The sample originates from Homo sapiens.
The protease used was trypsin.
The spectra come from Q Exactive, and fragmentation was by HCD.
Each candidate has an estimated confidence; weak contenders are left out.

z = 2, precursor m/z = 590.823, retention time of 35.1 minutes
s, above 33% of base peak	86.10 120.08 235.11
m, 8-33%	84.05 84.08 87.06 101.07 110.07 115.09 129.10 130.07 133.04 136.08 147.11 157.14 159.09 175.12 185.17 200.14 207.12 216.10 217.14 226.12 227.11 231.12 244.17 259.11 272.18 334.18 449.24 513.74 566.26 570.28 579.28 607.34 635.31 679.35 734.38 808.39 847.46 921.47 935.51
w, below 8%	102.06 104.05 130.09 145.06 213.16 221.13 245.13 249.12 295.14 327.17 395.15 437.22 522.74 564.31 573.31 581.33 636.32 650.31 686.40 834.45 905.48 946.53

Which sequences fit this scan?
* SFVLVGETGSGK: high, 99%

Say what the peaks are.
147.11 is y1, 449.24 is y5, 635.31 is y7, 734.38 is y8, 847.46 is y9, 946.53 is y10, 235.11 is b2, 334.18 is b3, 129.10 is y1-H2O, 130.09 is y1-NH3, 207.12 is a2, 84.05 is imm(E-H2O), 84.08 is imm(K-NH3), 86.10 is imm(L/I), 102.06 is imm(E), 120.08 is imm(F)

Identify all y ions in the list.
y1, y5, y7, y8, y9 and y10.

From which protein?
ATP-dependent RNA helicase DHX15 (DHX15, O43143), residues 155 to 166.

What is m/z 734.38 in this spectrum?
The ion at m/z 734.38 is y8, corresponding to the last 8 residues (VGETGSGK), charge 1+.